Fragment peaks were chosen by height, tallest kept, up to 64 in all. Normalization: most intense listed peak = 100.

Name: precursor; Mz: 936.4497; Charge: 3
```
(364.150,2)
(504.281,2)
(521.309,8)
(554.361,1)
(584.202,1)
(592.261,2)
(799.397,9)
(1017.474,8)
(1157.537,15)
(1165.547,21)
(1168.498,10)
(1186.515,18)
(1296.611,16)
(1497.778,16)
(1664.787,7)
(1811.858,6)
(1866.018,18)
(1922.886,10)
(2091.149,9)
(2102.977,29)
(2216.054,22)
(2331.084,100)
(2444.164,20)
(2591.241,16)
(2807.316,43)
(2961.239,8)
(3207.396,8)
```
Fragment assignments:
m/z 521.309: y4
m/z 799.397: y6 +YD
m/z 1186.515: y9 +EEE
m/z 1664.787: y13
m/z 1811.858: y14 +F
m/z 2102.977: y16 +YQ
m/z 2216.054: y17 +L
m/z 2331.084: y18 +D
m/z 2444.164: y19 +I
m/z 2591.241: y20 +F
m/z 364.150: b3 +TDF
m/z 592.261: b5 +ID
m/z 504.281: y4-NH3
m/z 1296.611: y10-H2O
m/z 1922.886: y15-NH3
m/z 1157.537: y18-NH3 2+
m/z 2807.316: parent
Call: TDFIDLYQFHNVKEEEYDNLFK
How sure: highly likely
Modified residues: none
Formula: C130H183N29O41
Calculated mass: 2806.3126 Da
Mass error: +5.2 ppm
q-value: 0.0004

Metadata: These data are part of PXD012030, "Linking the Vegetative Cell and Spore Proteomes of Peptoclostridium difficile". Biological source: Clostridioides difficile 630. Experimental condition: strain: 630; method: 15N metabolic labelling; ZIC-HILIC fractionation; nanoLC FT-ICR MS/MS. Cleavage enzyme: trypsin.